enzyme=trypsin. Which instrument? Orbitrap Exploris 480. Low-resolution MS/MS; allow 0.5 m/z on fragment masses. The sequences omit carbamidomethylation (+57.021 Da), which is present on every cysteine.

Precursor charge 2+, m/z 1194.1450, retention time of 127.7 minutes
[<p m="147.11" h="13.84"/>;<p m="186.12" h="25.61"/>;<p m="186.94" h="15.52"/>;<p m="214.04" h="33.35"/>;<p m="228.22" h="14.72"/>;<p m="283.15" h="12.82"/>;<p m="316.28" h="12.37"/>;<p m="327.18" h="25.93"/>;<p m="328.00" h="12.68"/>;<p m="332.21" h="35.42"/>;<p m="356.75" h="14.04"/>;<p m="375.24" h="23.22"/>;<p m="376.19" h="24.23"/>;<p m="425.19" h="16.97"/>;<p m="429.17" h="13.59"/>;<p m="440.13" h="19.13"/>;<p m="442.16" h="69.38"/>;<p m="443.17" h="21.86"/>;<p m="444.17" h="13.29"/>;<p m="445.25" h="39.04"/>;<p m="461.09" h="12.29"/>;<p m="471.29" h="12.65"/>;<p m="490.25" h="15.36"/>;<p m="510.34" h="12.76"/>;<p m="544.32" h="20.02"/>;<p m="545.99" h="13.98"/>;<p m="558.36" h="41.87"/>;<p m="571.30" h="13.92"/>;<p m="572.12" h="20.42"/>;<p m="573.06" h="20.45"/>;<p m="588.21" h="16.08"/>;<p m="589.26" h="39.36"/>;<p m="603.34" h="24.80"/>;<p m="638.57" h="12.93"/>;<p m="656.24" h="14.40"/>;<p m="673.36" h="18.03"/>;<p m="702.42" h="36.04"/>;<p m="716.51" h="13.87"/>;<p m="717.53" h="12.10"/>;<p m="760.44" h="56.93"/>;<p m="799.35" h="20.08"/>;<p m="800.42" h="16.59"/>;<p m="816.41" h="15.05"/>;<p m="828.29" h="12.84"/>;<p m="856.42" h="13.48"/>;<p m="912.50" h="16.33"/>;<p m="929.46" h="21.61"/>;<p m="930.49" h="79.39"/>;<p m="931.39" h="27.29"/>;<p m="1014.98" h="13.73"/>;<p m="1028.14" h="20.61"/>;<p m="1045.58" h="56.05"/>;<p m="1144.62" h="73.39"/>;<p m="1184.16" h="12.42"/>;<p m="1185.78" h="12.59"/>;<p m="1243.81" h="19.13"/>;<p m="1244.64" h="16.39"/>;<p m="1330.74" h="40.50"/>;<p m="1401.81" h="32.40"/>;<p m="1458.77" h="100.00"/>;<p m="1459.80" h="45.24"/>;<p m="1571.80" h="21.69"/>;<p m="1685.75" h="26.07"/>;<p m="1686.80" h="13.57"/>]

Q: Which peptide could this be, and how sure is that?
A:
* NVLDFINIGASVVDGISDLLGQK (very high)

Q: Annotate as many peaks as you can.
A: 1458.77 is y15; 930.49 is y9; 1144.62 is y11; 442.16 is b4; 760.44 is y7; 1045.58 is y10; 1459.80 is y15 iso1; 558.36 is y5; 1330.74 is y13; 589.26 is b5; 445.25 is y4; 702.42 is b6; 332.21 is y3; 214.04 is b2; 1401.81 is y14; 931.39 is y9 iso1; 327.18 is b3; 186.12 is a2; 443.17 is b4 iso1; 1571.80 is y16; 929.46 is b8; 573.06 is y11^2; 799.35 is b7-NH3; 1243.81 is y12 or b12; 673.36 is y6; 425.19 is b4-NH3; 912.50 is b8-NH3 or y9-H2O; 816.41 is b7; 571.30 is b5-H2O; 147.11 is y1; 856.42 is y8-NH3

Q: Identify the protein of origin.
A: Linoleate 9S-lipoxygenase B (LOX1.2, P38416), residues 29 to 51; the same sequence is also encoded elsewhere (other genes: 2).

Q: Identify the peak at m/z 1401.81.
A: The peak at m/z 1401.81 comes from y14, that is, the last 14 residues (ASVVDGISDLLGQK), charge 1+.

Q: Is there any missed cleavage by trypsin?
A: Zero missed sites.

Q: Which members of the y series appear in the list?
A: y1, y3, y4, y5, y6, y7, y9, y10, y11, y13, y14, y15 and y16.